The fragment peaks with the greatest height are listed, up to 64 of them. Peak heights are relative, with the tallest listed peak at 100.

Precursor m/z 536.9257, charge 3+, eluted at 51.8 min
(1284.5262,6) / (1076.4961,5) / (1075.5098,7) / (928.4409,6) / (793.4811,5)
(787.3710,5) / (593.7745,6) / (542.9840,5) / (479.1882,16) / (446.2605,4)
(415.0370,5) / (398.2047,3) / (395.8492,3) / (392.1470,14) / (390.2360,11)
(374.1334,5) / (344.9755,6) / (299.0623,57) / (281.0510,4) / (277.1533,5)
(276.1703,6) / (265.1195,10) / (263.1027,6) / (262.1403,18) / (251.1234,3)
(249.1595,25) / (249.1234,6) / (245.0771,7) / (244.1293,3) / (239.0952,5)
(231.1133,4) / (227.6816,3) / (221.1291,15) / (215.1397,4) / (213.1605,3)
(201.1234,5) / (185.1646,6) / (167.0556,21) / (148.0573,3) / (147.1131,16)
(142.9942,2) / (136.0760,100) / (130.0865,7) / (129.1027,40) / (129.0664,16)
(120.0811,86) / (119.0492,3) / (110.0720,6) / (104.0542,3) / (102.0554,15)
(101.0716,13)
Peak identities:
- 147.1131: y1
- 262.1403: y2
- 390.2360: y3
- 928.4409: y7
- 1075.5098: y8
- 277.1533: b2
- 129.1027: y1-H2O
- 130.0865: y1-NH3
- 244.1293: y2-H2O
- 398.2047: y6-H2O++
- 593.7745: y9-NH3++
- 249.1595: a2
- 245.0771: DE internal
- 263.1027: FD internal
- 276.1703: FK internal
- 374.1334: FDE-H2O internal
- 392.1470: FDE internal
- 101.0716: Imm-Q
- 102.0554: Imm-E
- 120.0811: Imm-F
- 136.0760: Imm-Y
Top hit: IYEQFDEFFKDK, probability 99%
Precursor mass error: +2.8 ppm
Bonds covered: 6 of 11
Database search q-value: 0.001
Observed mass: 1607.755 Da
Order taken from the database: I1-Y2, E3-Q4, D6-F9

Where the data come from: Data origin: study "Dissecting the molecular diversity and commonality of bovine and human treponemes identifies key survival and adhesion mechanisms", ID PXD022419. The protein sample was treated with trypsin for digestion. Data acquired on Q Exactive.